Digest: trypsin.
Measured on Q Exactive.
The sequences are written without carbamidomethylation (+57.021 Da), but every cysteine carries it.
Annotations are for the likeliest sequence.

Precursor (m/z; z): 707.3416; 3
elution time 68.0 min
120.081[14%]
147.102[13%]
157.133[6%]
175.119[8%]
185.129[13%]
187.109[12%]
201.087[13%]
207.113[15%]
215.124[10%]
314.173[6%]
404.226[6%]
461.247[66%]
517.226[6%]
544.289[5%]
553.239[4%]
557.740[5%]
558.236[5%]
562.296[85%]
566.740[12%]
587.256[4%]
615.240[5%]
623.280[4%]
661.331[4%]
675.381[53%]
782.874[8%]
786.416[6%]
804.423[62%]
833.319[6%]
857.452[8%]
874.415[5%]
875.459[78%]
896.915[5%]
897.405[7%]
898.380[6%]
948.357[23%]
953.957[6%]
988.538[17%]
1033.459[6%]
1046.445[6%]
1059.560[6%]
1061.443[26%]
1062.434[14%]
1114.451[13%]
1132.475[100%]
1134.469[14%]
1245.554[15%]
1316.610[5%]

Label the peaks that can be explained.
175.119 [y1]; 404.226 [y3]; 461.247 [y4]; 562.296 [y5]; 675.381 [y6]; 804.423 [y7]; 875.459 [y8]; 988.538 [y9]; 1059.560 [y10]; 615.240 [b6]; 833.319 [b8]; 948.357 [b9]; 1061.443 [b10]; 1132.475 [b11]; 566.740 [b11++]; 1245.554 [b12]; 623.280 [b12++]; 1316.610 [b13]; 544.289 [y5-H2O]; 786.416 [y7-H2O]; 857.452 [y8-H2O]; 1114.451 [b11-H2O]; 557.740 [b11-H2O++]; 207.113 [a2]; 587.256 [a6]; 157.133 [LA-CO internal]; 185.129 [LA internal]; 201.087 [AE internal]; 314.173 [LAE internal]; 120.081 [Imm-F]; 558.236 [b11-H2O++ iso1]

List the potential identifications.
SFGDAHSMDLALAELTGTQR
Probability correct: 99%
Competing matches: none found

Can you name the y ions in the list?
y1, y3, y4, y5, y6, y7, y8, y9 and y10.